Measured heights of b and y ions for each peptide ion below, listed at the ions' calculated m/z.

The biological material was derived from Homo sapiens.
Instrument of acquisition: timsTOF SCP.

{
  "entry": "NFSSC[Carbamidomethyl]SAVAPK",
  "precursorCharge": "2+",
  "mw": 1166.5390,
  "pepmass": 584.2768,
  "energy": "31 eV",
  "msms": [[244.166, 100.0, "y2"], [262.119, 91.2, "b2"], [315.203, 57.1, "y3"], [349.151, 72.5, "b3"], [414.271, 31.9, "y4"], [572.340, 26.4, "y6"], [732.371, 81.3, "y7"], [819.403, 73.6, "y8"], [906.435, 87.9, "y9"], [1053.503, 52.7, "y10"]]
}

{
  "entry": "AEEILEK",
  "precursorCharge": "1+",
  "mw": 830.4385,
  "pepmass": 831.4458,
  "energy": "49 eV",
  "msms": [[276.155, 56.5, "y2"], [330.130, 100.0, "b3"], [389.239, 49.2, "y3"], [443.214, 73.9, "b4"], [502.324, 45.1, "y4"], [556.298, 24.7, "b5"], [631.366, 44.1, "y5"], [685.340, 31.4, "b6"], [760.409, 24.7, "y6"]]
}

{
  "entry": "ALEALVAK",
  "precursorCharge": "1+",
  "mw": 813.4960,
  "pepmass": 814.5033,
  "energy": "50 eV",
  "msms": [[314.171, 100.0, "b3"], [317.218, 47.3, "y3"], [385.208, 75.7, "b4"], [430.302, 52.1, "y4"], [498.292, 82.9, "b5"], [501.340, 45.0, "y5"], [597.361, 47.3, "b6"], [630.382, 42.0, "y6"], [668.398, 38.5, "b7"], [743.466, 26.0, "y7"]]
}

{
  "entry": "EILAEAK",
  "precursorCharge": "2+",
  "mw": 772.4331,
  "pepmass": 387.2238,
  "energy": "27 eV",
  "msms": [[218.150, 39.4, "y2"], [347.193, 24.2, "y3"], [356.218, 22.5, "b3"], [418.230, 100.0, "y4"], [427.255, 53.8, "b4"], [531.314, 35.6, "y5"], [644.398, 44.5, "y6"]]
}

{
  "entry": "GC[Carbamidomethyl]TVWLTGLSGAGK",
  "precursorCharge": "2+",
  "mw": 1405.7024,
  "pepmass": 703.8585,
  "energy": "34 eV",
  "msms": [[319.107, 90.0, "b3"], [418.175, 50.0, "b4"], [419.225, 69.1, "y5"], [532.309, 25.5, "y6"], [589.330, 100.0, "y7"], [604.255, 92.7, "b5"], [690.378, 68.2, "y8"], [717.339, 70.0, "b6"], [803.462, 74.6, "y9"], [818.387, 35.4, "b7"], [875.408, 90.9, "b8"], [989.541, 79.1, "y10"], [1088.610, 10.0, "y11"], [1189.658, 22.7, "y12"]]
}

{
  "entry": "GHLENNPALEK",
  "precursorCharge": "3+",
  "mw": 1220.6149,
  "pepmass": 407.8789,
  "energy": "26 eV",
  "msms": [[276.155, 31.4, "y2"], [279.168, 100.0, "y5++"], [308.172, 52.9, "b3"], [389.239, 66.9, "y3"], [393.211, 38.0, "y7++"], [437.214, 99.2, "b4"], [460.277, 58.7, "y4"], [551.257, 43.8, "b5"], [557.329, 66.9, "y5"]]
}

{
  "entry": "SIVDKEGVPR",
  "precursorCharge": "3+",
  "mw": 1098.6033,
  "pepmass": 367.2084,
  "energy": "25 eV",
  "msms": [[272.172, 34.4, "y2"], [343.203, 24.0, "y6++"], [371.240, 24.4, "y3"], [400.717, 34.4, "y7++"], [428.262, 33.6, "y4"], [450.251, 68.7, "y8++"], [506.793, 53.4, "y9++"], [557.304, 100.0, "y5"], [685.399, 32.8, "y6"], [800.426, 25.6, "y7"], [828.446, 23.3, "b8"]]
}

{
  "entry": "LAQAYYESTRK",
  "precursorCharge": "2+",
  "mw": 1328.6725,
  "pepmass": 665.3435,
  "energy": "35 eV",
  "msms": [[384.224, 11.6, "b4"], [491.294, 94.2, "y4"], [547.287, 100.0, "b5"], [620.336, 73.2, "y5"], [783.400, 52.3, "y6"], [946.463, 41.9, "y7"], [1017.500, 93.0, "y8"], [1145.559, 61.6, "y9"]]
}

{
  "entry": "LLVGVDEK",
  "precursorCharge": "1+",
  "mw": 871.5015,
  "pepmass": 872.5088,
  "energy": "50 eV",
  "msms": [[227.175, 60.6, "b2"], [276.155, 39.4, "y2"], [326.244, 45.7, "b3"], [383.265, 56.7, "b4"], [391.182, 86.6, "y3"], [547.272, 100.0, "y5"], [597.361, 63.0, "b6"], [646.341, 48.0, "y6"]]
}

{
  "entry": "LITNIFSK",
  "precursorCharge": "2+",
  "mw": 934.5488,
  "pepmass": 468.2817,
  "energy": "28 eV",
  "msms": [[234.145, 49.0, "y2"], [328.223, 63.8, "b3"], [381.213, 74.5, "y3"], [494.297, 88.6, "y4"], [555.350, 49.7, "b5"], [608.340, 51.7, "y5"], [709.388, 100.0, "y6"], [822.472, 43.6, "y7"]]
}

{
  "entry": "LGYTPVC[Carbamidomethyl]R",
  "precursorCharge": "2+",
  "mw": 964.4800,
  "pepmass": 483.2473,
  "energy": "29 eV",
  "msms": [[334.176, 12.2, "b3"], [335.150, 26.7, "y2"], [434.218, 31.6, "y3"], [435.224, 43.4, "b4"], [531.271, 100.0, "y4"], [532.277, 65.6, "b5"], [631.345, 8.0, "b6"], [632.318, 49.3, "y5"], [795.382, 40.3, "y6"], [852.403, 51.4, "y7"]]
}

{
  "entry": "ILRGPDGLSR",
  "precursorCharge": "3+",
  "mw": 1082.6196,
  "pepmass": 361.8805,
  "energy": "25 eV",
  "msms": [[262.151, 35.9, "y2"], [274.145, 37.1, "y5++"], [375.235, 25.1, "y3"], [429.233, 34.4, "y8++"], [432.257, 28.6, "y4"], [440.298, 23.9, "b4"], [485.775, 61.0, "y9++"], [547.283, 100.0, "y5"], [644.336, 24.7, "y6"], [701.358, 30.5, "y7"], [709.399, 18.9, "b7"]]
}

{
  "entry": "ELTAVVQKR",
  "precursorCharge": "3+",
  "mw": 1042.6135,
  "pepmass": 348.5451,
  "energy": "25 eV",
  "msms": [[265.674, 22.7, "y4++"], [303.214, 16.5, "y2"], [315.208, 12.1, "y5++"], [350.727, 16.8, "y6++"], [401.251, 13.5, "y7++"], [431.272, 24.5, "y3"], [457.793, 22.7, "y8++"], [530.341, 100.0, "y4"], [613.356, 11.3, "b6"], [629.409, 61.8, "y5"], [700.446, 16.6, "y6"], [801.494, 9.0, "y7"]]
}

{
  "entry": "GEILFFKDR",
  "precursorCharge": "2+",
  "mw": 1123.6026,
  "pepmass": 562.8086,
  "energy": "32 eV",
  "msms": [[290.146, 25.8, "y2"], [300.155, 22.7, "b3"], [413.239, 32.0, "b4"], [418.241, 18.9, "y3"], [560.308, 11.9, "b5"], [565.309, 67.4, "y4"], [712.378, 100.0, "y5"], [825.462, 54.8, "y6"], [938.546, 19.9, "y7"]]
}